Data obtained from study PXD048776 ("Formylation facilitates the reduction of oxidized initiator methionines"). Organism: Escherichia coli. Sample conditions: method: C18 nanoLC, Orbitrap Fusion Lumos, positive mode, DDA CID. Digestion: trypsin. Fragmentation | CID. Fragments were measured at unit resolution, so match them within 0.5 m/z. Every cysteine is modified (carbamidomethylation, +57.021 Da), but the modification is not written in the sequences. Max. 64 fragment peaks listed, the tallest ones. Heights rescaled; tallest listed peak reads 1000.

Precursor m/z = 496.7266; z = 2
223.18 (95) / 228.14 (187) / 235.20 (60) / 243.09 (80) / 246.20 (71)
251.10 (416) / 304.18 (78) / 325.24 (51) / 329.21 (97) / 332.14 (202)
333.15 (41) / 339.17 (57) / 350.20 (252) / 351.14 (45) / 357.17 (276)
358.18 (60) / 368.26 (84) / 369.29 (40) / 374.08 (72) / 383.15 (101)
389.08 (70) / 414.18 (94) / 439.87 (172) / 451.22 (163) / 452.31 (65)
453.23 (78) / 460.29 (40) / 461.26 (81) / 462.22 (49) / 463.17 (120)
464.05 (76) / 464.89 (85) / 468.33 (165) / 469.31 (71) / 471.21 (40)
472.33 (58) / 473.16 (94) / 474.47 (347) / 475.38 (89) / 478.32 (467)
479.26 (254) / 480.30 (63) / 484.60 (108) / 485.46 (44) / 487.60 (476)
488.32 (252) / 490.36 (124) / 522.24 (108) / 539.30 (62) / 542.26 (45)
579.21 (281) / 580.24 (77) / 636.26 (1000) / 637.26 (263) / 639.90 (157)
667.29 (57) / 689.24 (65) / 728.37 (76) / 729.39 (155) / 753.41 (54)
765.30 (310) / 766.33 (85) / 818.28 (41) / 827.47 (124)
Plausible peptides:
* GGLEGGAM[Oxidation]ER | 99%
PTMs: oxidation on M8; Monoisotopic mass: 991.4393 Da; Precursor error: -0.7 ppm; Share of listed intensity explained: 48%; Protein's organism: Escherichia coli; Observed mass: 991.439 Da; Termini: one end was not made by the enzyme; Order not shown by the fragments: none
Annotated peaks: [(228.14, "b_3"), (304.18, "y_2"), (329.21, "a_4"), (339.17, "b_4-H2O"), (357.17, "b_4"), (358.18, "b_4 isotope"), (383.15, "y_7 2+"), (414.18, "b_5"), (439.87, "y_8 2+"), (451.22, "y_3"), (452.31, "y_3 isotope"), (453.23, "b_6-H2O"), (468.33, "y_9 2+"), (471.21, "b_6"), (487.60, "p-H2O 2+"), (522.24, "y_4"), (542.26, "b_7"), (579.21, "y_5"), (580.24, "y_5 isotope"), (636.26, "y_6"), (637.26, "y_6 isotope"), (689.24, "b_8"), (765.30, "y_7"), (766.33, "y_7 isotope"), (818.28, "b_9")]